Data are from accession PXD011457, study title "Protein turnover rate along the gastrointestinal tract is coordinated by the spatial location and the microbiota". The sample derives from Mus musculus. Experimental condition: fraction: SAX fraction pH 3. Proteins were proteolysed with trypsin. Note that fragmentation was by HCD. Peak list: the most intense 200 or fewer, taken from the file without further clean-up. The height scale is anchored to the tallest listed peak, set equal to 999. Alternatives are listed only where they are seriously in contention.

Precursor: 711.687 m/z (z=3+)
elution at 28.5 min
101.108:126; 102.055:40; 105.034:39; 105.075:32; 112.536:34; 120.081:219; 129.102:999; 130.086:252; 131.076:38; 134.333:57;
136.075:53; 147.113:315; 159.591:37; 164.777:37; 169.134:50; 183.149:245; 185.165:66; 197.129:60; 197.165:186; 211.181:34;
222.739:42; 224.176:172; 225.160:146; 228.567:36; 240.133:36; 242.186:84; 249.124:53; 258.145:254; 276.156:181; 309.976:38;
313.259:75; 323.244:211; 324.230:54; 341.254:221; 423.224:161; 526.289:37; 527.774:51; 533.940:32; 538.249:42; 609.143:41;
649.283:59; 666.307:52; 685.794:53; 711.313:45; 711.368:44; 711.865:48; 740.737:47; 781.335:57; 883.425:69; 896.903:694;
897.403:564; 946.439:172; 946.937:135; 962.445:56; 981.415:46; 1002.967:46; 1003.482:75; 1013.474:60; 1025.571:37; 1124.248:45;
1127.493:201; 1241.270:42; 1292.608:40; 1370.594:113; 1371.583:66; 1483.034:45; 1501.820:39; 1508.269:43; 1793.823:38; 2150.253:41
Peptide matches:
* KLVPVERNSEAEDQDFEK | secure
Calculated monoisotopic mass: 2132.0386 Da; Intensity explained: 68%; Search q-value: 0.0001; From protein: Elongin-A (Eloa, Q8CB77); Observed mass: 2132.039 Da
Peak annotations: 101.108 = a1; 102.055 = Imm-E; 120.081 = Imm-F; 129.102 = y1-H2O; 130.086 = y1-NH3; 147.113 = y1; 169.134 = VP-CO internal; 197.129 = VP internal; 224.176 = b2-H2O; 225.160 = b2-NH3; 242.186 = b2; 258.145 = y2-H2O; 276.156 = y2; 313.259 = a3; 323.244 = b3-H2O; 324.230 = b3-NH3; 341.254 = b3; 423.224 = y3; 538.249 = y4; 649.283 = y5-NH3; 666.307 = y5; 781.335 = y6; 896.903 = y15^2+; 897.403 = y15^2+ iso1; 946.439 = y16^2+; 946.937 = y16^2+ iso1; 981.415 = y8